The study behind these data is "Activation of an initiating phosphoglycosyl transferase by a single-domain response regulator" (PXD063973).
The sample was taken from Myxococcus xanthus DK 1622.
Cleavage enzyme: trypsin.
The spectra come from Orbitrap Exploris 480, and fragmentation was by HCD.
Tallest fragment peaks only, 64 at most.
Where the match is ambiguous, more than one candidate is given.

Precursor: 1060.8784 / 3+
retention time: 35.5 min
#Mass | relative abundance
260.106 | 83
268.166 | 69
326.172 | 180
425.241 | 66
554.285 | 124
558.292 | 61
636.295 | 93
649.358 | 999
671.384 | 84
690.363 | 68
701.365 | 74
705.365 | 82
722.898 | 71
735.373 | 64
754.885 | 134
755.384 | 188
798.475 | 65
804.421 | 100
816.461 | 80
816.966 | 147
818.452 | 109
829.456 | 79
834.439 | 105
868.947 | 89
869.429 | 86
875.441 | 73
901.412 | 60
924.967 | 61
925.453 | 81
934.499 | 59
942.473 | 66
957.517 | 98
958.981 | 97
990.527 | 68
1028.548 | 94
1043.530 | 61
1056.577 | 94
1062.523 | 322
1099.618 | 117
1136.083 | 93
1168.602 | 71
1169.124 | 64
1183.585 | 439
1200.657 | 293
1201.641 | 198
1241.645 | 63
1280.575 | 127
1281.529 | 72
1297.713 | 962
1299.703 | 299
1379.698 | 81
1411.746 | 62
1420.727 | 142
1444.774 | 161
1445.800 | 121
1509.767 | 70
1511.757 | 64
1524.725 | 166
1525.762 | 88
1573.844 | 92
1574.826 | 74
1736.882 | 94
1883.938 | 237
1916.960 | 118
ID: VC[Carbamidomethyl]VPLRNDTGAPVEVEFPPGLVVVSTSEGR [very likely]
Modifications: carbamidomethylation on C2
Calculated monoisotopic mass: 3179.6285 Da
Explained intensity: 56%
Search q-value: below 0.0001
Source protein: Lipoprotein (MXAN_4653, Q1D3F4)
Taxon: Myxococcus xanthus
Observed mass: 3179.613 Da
Peak labels: 260.106 -> b2, 268.166 -> int APV, 326.172 -> int PVE, 425.241 -> int PVEV, 554.285 -> int PVEVE, 636.295 -> y6, 649.358 -> y13²⁺, 690.363 -> b13²⁺, 722.898 -> y14²⁺, 735.373 -> y7, 754.885 -> b14²⁺, 755.384 -> b14²⁺+i, 804.421 -> b15²⁺, 834.439 -> y8, 868.947 -> b16²⁺, 942.473 -> b17²⁺, 990.527 -> y19-H2O²⁺, 1183.585 -> b11, 1200.657 -> y12, 1297.713 -> y13, 1379.698 -> b13, 1411.746 -> y27²⁺, 1444.774 -> y14, 1573.844 -> y15, 1736.882 -> b16, 1883.938 -> b17